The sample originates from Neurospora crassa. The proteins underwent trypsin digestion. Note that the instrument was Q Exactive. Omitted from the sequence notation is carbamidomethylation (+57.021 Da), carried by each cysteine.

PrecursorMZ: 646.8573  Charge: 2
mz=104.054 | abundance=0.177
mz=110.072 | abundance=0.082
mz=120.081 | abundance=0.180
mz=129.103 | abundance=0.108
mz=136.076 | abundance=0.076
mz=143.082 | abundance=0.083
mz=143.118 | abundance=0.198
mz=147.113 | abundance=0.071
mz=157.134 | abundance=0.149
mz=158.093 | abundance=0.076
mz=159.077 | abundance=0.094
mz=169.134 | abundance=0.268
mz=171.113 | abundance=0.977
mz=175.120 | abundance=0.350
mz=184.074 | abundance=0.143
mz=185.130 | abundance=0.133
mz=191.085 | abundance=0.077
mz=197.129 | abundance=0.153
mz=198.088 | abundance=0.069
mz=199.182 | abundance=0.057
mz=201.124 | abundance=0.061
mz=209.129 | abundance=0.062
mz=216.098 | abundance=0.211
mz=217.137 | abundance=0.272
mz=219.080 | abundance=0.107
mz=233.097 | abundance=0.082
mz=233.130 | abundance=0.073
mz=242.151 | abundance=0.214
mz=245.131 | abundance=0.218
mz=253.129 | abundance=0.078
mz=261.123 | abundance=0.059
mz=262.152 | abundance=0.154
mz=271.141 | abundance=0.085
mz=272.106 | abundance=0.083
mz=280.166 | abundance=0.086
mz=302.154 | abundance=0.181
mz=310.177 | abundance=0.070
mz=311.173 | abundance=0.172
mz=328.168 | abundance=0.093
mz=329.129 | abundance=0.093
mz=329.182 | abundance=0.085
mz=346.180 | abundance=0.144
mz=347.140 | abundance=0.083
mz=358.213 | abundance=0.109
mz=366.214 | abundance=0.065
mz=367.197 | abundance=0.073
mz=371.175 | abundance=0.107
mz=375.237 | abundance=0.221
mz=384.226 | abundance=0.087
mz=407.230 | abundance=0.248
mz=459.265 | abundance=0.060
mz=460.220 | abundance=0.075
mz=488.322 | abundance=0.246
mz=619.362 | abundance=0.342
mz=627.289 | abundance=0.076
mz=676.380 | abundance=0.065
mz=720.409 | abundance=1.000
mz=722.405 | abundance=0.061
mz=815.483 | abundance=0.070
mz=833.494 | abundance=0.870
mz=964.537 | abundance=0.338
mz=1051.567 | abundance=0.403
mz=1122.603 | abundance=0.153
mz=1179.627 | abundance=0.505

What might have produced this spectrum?
IGASMLTMILSR
Match confidence: 0.99
Could also be: n/a

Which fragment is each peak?
m/z 104.05: Imm-M
m/z 143.12: a2
m/z 158.09: y1-NH3
m/z 159.08: AS internal
m/z 171.11: b2
m/z 175.12: y1
m/z 191.09: SM-CO internal
m/z 198.09: GAS-H2O internal
m/z 201.12: LS internal
m/z 216.10: GAS internal
m/z 217.14: ML-CO internal
m/z 219.08: SM internal
m/z 233.10: TM internal
m/z 242.15: b3
m/z 245.13: ML internal
m/z 262.15: y2
m/z 311.17: b4-H2O
m/z 328.17: MLT-H2O internal
m/z 329.18: b4
m/z 346.18: MLT internal
m/z 347.14: GASM internal
m/z 358.21: y3-NH3
m/z 375.24: y3
m/z 459.27: LTMI internal
m/z 460.22: b5
m/z 488.32: y4
m/z 619.36: y5
m/z 720.41: y6
m/z 815.48: y7-H2O
m/z 833.49: y7
m/z 964.54: y8
m/z 1051.57: y9
m/z 1122.60: y10
m/z 1179.63: y11